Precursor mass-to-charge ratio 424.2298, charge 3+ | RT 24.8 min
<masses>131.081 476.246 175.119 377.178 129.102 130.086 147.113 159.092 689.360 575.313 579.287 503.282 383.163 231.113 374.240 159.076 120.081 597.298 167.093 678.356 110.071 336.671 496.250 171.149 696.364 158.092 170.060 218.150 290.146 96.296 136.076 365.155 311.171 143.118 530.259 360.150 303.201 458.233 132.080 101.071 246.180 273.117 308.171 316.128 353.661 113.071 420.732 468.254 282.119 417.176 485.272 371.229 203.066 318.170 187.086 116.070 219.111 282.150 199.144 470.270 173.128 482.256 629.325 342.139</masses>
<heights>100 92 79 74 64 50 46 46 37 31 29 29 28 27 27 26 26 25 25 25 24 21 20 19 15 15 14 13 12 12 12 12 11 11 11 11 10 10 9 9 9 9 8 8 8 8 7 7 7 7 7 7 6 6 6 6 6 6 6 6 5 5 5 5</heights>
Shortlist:
  [Carbamidomethyl]-TSHITVVVSDR 80%
  TSH[Carbamidomethyl]ITVVVSDR 5%
Source protein: Large ribosomal subunit protein uL22 (rplV, P61177); Protein positions: 100-110; Species: Escherichia coli
Peak annotations under the best match: y_1 175.119 | y_2 290.146 | y_3 377.178 | y_4 476.246 | y_5 575.313 | b_1 159.076 | b_3 383.163 | b_4 496.250 | b_5 597.298 | b_6 696.364 | y_1-NH3 158.092 | y_2-NH3 273.117 | y_3-NH3 360.150 | y_4-H2O 458.233 | b_3-H2O 365.155 | b_5-H2O 579.287 | b_6-H2O 678.356 | a_1 131.081 | a_4 468.254 | int VV-CO 171.149 | int VV 199.144 | int SD 203.066 | immonium H 110.071

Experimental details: Taxon: Escherichia coli. Digestion of the proteins employed trypsin. Precursors were fragmented using HCD; instrument: Q Exactive.